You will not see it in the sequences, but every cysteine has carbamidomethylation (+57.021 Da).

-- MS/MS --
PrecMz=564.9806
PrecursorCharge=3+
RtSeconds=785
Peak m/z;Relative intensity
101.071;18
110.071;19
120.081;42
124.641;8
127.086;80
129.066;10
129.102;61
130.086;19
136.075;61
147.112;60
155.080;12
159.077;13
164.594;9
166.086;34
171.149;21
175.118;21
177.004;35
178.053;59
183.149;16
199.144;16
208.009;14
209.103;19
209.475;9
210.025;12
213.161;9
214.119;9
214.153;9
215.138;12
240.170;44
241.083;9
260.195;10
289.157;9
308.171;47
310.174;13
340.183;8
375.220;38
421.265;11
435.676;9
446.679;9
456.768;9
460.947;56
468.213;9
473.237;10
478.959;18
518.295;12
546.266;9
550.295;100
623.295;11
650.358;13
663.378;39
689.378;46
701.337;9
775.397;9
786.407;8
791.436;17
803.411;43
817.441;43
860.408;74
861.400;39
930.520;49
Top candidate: AHVLEIQVNGGSIVEK
Confidence: 0.99
Mods: none; Theoretical neutral mass: 1691.9206 Da; Error: -0.4 ppm; Source protein: Large ribosomal subunit protein uL3 (rpl3, P34113); Residues: 179-194; Organism: Dictyostelium discoideum; Order not shown by the fragments: A1-H2, L4-E5, G10-I13, V14-E15
Ion assignments:
ion	m/z
y1	147.112
y3	375.220
y7	689.378
y8	803.411
b2	209.103
b3	308.171
b5	550.295
b6	663.378
b7	791.436
y1-H2O	129.102
y1-NH3	130.086
immonium Q	101.071
immonium H	110.071

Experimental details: Species listed for the study: Dictyostelium discoideum and Salmonella enterica subsp. enterica serovar Typhimurium str. 14028S. Sample details: fraction: gel slice 1. The digest was prepared with trypsin. Instrument = Q Exactive; fragmentation = HCD.